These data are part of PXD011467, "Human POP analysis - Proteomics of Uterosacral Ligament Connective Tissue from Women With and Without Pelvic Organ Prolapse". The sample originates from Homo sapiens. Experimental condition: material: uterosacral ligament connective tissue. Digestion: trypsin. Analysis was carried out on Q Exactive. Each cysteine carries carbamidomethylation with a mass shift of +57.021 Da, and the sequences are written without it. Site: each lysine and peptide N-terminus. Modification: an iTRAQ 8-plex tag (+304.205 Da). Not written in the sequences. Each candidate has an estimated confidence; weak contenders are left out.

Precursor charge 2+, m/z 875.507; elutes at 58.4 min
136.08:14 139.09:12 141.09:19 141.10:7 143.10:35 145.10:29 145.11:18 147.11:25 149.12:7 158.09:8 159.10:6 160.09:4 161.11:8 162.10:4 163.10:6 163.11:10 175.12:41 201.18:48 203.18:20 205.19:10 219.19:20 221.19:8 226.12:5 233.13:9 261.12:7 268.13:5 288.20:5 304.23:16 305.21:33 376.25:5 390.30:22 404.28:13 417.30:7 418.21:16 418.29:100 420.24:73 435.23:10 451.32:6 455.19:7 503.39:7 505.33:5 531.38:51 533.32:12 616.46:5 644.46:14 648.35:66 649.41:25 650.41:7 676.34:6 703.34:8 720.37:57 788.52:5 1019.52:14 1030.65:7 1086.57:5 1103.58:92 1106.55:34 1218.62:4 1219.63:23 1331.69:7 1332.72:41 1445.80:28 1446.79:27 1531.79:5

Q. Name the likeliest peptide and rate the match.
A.
1. ILISGLEPSTPYR (prob. 99%)

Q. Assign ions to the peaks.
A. 136.08 [imm(Y)]; 158.09 [y1-NH3]; 175.12 [y1]; 390.30 [a1]; 418.21 [y3-NH3]; 418.29 [b1]; 503.39 [a2]; 531.38 [b2]; 616.46 [a3]; 644.46 [b3]; 703.34 [y6-NH3]; 720.37 [y6]; 788.52 [b5]; 1019.52 [y9]; 1030.65 [b7]; 1106.55 [y10]; 1219.63 [y11]; 1332.72 [y12]